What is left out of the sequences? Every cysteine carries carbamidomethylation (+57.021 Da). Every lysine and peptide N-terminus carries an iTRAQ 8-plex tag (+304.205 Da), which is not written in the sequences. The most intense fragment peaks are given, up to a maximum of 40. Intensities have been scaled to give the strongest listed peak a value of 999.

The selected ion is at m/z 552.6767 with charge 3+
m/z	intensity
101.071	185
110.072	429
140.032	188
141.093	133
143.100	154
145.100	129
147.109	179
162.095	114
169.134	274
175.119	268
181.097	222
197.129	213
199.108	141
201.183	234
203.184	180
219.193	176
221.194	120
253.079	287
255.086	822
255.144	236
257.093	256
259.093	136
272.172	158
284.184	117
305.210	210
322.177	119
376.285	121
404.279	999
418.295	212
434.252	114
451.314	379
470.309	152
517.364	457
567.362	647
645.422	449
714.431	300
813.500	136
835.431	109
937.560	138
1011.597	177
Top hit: VLQPTVFPVVPR (near certain)
Modifications: only the fixed ones
Molecular formula: C72[13C]7H130N19[15N]O18
Bond coverage: 9 of 11
From protein: Long-chain-fatty-acid--CoA ligase 1 (ACSL1, P33121)
Measured neutral mass: 1655.008 Da
Residues the ladder does not order: P4-T5
Annotated peaks: 175.119 is y1, 272.172 is y2, 470.309 is y4, 567.362 is y5, 284.184 is y5++, 714.431 is y6, 813.500 is y7, 1011.597 is y9, 404.279 is b1, 517.364 is b2, 645.422 is b3, 255.144 is y2-NH3, 376.285 is a1, 169.134 is internal PV-CO, 181.097 is internal PT-H2O, 197.129 is internal PV, 199.108 is internal PT, 101.071 is imm(Q)

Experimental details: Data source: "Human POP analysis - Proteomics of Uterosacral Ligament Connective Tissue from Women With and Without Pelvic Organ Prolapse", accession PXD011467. Species of origin: Homo sapiens. Experimental condition: material: uterosacral ligament connective tissue. Protease for the digest: trypsin. Data acquired on Q Exactive.